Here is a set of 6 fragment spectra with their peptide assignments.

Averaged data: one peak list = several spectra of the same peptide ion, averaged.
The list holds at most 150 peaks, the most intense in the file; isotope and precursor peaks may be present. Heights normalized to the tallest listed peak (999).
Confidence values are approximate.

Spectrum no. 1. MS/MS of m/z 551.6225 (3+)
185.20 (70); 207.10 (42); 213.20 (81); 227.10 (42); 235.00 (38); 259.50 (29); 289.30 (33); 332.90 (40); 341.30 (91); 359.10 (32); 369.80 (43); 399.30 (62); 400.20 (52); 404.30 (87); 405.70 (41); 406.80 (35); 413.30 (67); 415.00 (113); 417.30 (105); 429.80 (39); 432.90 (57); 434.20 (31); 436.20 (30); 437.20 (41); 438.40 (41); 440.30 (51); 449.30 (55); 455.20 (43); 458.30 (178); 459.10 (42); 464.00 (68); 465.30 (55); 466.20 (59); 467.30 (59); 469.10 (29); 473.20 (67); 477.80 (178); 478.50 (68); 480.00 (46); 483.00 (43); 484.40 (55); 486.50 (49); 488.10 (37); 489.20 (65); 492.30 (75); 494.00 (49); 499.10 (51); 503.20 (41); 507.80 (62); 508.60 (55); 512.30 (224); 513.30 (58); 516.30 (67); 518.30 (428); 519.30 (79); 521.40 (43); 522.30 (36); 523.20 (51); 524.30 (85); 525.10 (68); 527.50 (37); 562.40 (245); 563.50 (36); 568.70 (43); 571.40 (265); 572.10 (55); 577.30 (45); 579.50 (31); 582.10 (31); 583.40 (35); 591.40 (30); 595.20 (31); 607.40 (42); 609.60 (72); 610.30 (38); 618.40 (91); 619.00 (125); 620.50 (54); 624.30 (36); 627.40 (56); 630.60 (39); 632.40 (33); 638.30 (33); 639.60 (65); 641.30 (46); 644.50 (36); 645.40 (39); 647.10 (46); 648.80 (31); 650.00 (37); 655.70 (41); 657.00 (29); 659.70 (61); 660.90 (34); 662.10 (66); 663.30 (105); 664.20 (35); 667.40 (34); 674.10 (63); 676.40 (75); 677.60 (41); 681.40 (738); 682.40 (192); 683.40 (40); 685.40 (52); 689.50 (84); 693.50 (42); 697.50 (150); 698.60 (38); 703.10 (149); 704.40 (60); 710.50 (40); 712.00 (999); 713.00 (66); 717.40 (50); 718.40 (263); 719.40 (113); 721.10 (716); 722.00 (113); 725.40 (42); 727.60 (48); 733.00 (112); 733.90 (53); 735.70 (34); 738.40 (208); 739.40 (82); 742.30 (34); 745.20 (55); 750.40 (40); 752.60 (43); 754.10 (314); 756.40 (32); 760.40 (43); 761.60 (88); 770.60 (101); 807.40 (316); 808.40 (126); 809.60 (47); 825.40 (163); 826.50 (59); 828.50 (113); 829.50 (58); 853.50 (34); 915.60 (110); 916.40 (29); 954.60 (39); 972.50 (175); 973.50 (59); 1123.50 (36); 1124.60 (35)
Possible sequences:
1. LVADLPESFYTQAAK 99%
Fragment ions:
417.30 y4
518.30 y5
681.40 y6
341.30 y6^2+
828.50 y7
415.00 y7^2+
915.60 y8
458.30 y8^2+
571.40 y10^2+
721.10 y13^2+
770.60 y14^2+
213.20 b2
512.30 b5
738.40 b7
825.40 b8
972.50 b9
718.40 b13^2+
754.10 b14^2+
663.30 y6-H2O
562.40 y10-H2O^2+
712.00 y13-H2O^2+
761.60 y14-H2O^2+
807.40 b8-H2O
404.30 b8-H2O^2+
477.80 b9-H2O^2+
185.20 a2
619.00 b11^2+ or y11-H2O^2+
513.30 b5 iso1
519.30 y5 iso1
664.20 y6-H2O iso1
682.40 y6 iso1
739.40 b7 iso1
808.40 b8-H2O iso1
826.50 b8 iso1
829.50 y7 iso1
916.40 y8 iso1
973.50 b9 iso1

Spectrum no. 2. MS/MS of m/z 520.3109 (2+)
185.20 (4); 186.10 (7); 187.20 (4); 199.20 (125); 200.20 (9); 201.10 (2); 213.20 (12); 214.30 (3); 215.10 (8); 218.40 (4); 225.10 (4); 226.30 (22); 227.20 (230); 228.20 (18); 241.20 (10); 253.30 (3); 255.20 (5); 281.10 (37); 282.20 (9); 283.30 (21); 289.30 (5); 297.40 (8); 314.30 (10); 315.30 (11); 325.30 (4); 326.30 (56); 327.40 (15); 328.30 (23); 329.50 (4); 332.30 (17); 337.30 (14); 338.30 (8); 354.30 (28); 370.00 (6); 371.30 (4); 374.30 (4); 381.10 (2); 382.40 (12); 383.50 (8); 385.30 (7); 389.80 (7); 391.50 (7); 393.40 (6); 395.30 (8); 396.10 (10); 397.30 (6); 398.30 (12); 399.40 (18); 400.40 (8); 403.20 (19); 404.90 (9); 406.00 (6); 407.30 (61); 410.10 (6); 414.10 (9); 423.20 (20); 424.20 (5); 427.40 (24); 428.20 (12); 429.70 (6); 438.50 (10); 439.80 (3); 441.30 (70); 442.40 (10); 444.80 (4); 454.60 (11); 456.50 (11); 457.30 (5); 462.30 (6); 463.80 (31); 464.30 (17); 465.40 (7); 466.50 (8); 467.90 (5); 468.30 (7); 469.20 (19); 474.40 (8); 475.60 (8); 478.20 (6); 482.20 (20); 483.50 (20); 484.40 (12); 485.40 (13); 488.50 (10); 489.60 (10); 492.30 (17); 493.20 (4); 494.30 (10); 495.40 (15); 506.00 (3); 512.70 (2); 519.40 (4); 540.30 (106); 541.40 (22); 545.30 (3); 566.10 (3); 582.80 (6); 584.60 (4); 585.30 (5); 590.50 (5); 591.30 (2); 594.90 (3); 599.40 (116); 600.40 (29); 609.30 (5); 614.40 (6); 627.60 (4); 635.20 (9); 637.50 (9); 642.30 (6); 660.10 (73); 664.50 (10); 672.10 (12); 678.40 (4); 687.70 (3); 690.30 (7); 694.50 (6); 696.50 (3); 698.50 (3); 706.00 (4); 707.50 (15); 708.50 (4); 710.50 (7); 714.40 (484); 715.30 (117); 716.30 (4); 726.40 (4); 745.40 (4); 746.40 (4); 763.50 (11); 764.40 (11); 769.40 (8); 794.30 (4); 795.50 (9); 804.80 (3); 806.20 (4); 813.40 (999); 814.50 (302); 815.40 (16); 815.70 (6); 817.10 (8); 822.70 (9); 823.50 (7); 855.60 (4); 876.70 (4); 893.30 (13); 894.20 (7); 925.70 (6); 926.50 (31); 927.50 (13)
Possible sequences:
1. ILVDVPANAK 99%
Fragment ions:
599.40 y6
714.40 y7
813.40 y8
407.30 y8^2+
926.50 y9
463.80 y9^2+
227.20 b2
326.30 b3
441.30 b4
540.30 b5
482.20 y5-H2O
199.20 a2
442.40 b4 iso1
541.40 b5 iso1
600.40 y6 iso1
715.30 y7 iso1
814.50 y8 iso1
927.50 y9 iso1

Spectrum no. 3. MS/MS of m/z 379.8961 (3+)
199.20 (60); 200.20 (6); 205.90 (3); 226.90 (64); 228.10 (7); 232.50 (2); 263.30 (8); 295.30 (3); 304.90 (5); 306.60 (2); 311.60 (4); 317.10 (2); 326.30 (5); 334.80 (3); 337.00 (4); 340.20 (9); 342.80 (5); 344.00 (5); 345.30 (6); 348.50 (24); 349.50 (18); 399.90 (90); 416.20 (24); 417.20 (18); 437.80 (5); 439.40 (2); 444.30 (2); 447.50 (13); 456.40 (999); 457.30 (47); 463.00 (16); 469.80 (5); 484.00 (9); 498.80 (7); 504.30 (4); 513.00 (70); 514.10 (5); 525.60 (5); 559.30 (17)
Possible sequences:
1. LLITGDRPPR 90%
Fragment ions:
399.90 y7^2+
456.40 y8^2+
513.00 y9^2+
199.20 a2

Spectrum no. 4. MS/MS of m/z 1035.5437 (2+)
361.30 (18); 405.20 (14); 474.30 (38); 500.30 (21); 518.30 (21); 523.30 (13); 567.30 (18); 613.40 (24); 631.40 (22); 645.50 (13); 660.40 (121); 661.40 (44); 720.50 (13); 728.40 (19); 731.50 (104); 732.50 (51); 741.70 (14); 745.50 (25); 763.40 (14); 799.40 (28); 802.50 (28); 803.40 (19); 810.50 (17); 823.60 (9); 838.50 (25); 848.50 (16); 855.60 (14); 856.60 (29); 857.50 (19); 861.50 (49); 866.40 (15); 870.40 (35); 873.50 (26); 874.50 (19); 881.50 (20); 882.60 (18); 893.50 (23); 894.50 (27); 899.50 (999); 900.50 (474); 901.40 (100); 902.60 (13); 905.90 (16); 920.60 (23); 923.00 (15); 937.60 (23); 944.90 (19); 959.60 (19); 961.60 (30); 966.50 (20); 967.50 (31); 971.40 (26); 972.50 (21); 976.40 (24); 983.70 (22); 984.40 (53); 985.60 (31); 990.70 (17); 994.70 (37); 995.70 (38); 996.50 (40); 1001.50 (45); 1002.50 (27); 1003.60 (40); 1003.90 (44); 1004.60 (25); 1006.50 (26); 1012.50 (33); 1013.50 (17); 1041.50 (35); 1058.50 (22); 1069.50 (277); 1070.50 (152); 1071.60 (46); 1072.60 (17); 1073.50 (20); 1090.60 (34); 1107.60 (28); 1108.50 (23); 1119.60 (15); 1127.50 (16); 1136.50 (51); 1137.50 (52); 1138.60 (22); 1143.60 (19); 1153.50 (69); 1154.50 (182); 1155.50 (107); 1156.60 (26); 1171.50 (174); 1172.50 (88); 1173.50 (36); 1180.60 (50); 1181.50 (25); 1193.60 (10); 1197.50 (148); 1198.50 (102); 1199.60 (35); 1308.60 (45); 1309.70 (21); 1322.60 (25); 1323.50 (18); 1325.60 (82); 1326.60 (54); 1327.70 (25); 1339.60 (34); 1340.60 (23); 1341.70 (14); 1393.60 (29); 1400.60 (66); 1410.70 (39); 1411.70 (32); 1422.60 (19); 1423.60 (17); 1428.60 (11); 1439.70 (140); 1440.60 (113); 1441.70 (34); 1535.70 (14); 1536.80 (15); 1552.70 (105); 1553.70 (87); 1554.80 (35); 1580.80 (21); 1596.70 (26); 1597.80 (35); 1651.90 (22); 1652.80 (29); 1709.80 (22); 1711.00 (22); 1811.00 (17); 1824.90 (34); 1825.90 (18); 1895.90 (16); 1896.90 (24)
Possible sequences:
1. LM[+15.9949]SAVLNQQGLPAAWLDAR 99%
Fragment ions:
474.30 y4
660.40 y5
731.50 y6
802.50 y7
899.50 y8
1012.50 y9
1069.50 y10
1197.50 y11
1325.60 y12
1439.70 y13
1552.70 y14
1651.90 y15
518.30 b5
631.40 b6
745.50 b7
873.50 b8
1001.50 b9
1058.50 b10
1171.50 b11
1339.60 b13
1410.70 b14
1596.70 b15
1709.80 b16
1824.90 b17
1180.60 y11-NH3
1308.60 y12-NH3
500.30 b5-H2O
613.40 b6-H2O
984.40 b9-NH3
1041.50 b10-NH3
1153.50 b11-H2O
1154.50 b11-NH3
1322.60 b13-NH3
1393.60 b14-NH3
661.40 y5 iso1
732.50 y6 iso1
900.50 y8 iso1
985.60 b9-NH3 iso1
1002.50 b9 iso1
1013.50 y9 iso1
1070.50 y10 iso1
1155.50 b11-NH3 iso1
1172.50 b11 iso1
1181.50 y11-NH3 iso1
1198.50 y11 iso1
1309.70 y12-NH3 iso1
1323.50 b13-NH3 iso1
1326.60 y12 iso1
1340.60 b13 iso1
1411.70 b14 iso1
1440.60 y13 iso1
1553.70 y14 iso1
1711.00 b16 iso1
1825.90 b17 iso1

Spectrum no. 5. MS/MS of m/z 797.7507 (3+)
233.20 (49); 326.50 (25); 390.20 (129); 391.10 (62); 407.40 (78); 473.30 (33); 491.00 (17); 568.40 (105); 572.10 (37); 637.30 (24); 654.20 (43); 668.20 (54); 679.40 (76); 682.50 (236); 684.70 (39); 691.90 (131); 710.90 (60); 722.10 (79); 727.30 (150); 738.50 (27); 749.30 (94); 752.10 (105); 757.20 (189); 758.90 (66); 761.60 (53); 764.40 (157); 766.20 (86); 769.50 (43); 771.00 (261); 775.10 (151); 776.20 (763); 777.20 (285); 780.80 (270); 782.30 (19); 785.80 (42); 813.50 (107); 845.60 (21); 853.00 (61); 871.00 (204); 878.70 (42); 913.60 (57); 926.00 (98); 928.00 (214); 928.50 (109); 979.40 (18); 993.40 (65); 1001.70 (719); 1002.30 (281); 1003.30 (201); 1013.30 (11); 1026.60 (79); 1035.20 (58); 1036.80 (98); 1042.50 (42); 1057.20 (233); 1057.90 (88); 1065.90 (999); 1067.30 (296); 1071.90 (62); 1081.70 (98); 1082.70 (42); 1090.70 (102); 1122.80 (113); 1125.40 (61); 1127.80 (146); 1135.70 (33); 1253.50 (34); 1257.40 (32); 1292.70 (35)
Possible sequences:
1. M[+15.9949]IEFDNLTYLHGKPQGTGLLK 90%
Fragment ions:
813.50 y8
407.40 y8^2+
1135.70 y11
568.40 y11^2+
757.20 y14^2+
928.00 y17^2+
1001.70 y18^2+
1065.90 y19^2+
1122.80 y20^2+
390.20 b3
766.20 b6
1125.40 b9-H2O
780.80 b13-H2O^2+
233.20 a2
749.30 b6-NH3 or b20^3+

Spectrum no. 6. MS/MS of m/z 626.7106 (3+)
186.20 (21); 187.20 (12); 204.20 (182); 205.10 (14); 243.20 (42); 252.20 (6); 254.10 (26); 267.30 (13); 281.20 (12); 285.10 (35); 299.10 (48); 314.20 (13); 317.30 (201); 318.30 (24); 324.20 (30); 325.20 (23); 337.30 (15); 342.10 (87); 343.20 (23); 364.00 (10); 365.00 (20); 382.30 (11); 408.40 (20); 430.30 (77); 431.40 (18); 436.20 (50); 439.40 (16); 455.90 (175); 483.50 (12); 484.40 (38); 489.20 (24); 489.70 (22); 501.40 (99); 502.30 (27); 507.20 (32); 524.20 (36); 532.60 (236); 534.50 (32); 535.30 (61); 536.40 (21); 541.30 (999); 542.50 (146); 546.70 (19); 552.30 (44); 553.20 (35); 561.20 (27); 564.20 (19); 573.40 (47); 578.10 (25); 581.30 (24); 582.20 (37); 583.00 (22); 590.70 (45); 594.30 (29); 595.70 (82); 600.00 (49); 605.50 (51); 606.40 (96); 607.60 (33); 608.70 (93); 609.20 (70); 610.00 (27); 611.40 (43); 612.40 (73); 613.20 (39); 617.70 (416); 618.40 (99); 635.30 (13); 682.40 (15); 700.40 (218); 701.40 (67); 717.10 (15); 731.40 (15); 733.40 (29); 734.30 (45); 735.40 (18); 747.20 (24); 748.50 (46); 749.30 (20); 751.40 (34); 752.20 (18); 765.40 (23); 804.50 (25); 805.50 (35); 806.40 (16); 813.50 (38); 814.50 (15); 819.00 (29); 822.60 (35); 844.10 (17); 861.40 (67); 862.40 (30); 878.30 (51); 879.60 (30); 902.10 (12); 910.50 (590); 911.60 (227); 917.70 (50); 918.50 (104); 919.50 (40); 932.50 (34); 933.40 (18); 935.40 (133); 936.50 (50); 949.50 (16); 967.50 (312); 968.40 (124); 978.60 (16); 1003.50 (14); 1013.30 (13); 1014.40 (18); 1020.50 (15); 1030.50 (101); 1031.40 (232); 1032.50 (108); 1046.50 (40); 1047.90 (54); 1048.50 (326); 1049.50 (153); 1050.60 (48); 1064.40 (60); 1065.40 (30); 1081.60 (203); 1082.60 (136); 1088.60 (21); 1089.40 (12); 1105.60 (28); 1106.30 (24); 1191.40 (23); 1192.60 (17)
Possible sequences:
1. GVTKAVAAVNGPIAQALIGK 99%
Fragment ions:
204.20 y2
317.30 y3
430.30 y4
501.40 y5
700.40 y7
813.50 y8
910.50 y9
455.90 y9^2+
967.50 y10
1081.60 y11
541.30 y11^2+ or y17^3+
431.40 y4 iso1
502.30 y5 iso1
701.40 y7 iso1
814.50 y8 iso1
1082.60 y11 iso1

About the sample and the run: Taxonomy: Escherichia coli. The data were collected using CID fragmentation. Fragment tolerance: 0.5 m/z.